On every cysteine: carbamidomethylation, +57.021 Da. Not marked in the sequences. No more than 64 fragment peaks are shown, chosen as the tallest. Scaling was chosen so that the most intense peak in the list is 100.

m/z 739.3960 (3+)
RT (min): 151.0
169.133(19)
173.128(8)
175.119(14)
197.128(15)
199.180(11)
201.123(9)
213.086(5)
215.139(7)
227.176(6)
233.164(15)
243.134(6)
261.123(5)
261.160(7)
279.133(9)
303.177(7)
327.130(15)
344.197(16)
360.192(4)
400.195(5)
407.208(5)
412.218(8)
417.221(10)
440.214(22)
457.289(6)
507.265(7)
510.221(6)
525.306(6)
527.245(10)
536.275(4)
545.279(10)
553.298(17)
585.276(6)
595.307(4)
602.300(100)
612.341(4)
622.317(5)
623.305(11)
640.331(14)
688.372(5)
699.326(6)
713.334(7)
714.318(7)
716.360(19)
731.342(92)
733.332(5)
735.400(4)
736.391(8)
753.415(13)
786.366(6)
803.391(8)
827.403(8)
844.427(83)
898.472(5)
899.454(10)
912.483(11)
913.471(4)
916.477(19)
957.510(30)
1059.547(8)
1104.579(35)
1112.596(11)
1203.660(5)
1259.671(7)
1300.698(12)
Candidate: LSPDNLIYPVFILEGQNQR
ID confidence: 99%
Modifications: none
Calculated mass: 2215.1637 Da
Matched intensity: 87%
Backbone bonds with an ion: 14 of 18
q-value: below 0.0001
Protein match: Delta-aminolevulinic acid dehydratase (hemB, Q1LI68)
Order taken from the database: L1-S2, P3-N5, P9-V10
Fragment matches: 175.119 = y(1)+, 303.177 = y(2)+, 417.221 = y(3)+, 545.279 = y(4)+, 602.300 = y(5)+, 731.342 = y(6)+, 844.427 = y(7)+, 957.510 = y(8)+, 1104.579 = y(9)+, 1300.698 = y(11)+, 201.123 = b(2)+, 527.245 = b(5)+, 640.331 = b(6)+, 753.415 = b(7)+, 916.477 = b(8)+, 1112.596 = b(10)+, 1259.671 = b(11)+, 400.195 = y(3)-NH3+, 585.276 = y(5)-NH3+, 713.334 = y(6)-H2O+, 714.318 = y(6)-NH3+, 827.403 = y(7)-NH3+, 510.221 = b(5)-NH3+, 622.317 = b(6)-H2O+, 623.305 = b(6)-NH3+, 735.400 = b(7)-H2O+, 736.391 = b(7)-NH3+, 898.472 = b(8)-H2O+, 899.454 = b(8)-NH3+, 173.128 = a(2)+, 169.133 = int PV-CO, 197.128 = int PV, 199.180 = int LI-CO, 213.086 = int PD, 215.139 = int LE-CO, 227.176 = int LI, 233.164 = int FI-CO, 243.134 = int LE, 261.123 = int YP, 261.160 = int FI, 327.130 = int PDN, 344.197 = int PVF, 360.192 = int YPV, 440.214 = int PDNL, 553.298 = int PDNLI, 716.360 = int PDNLIY

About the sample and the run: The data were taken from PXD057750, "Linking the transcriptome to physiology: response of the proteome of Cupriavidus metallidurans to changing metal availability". Organism(s): Cupriavidus metallidurans CH34. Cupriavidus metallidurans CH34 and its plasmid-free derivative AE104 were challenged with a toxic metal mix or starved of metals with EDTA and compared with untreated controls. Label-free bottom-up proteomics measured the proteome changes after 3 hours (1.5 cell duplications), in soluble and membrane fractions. Sample details: medium: Tris-buffered mineral salt medium with sodium gluconate. The enzyme used for digestion was trypsin. The mass spectrometer used was Orbitrap Exploris 480, with HCD as the fragmentation method.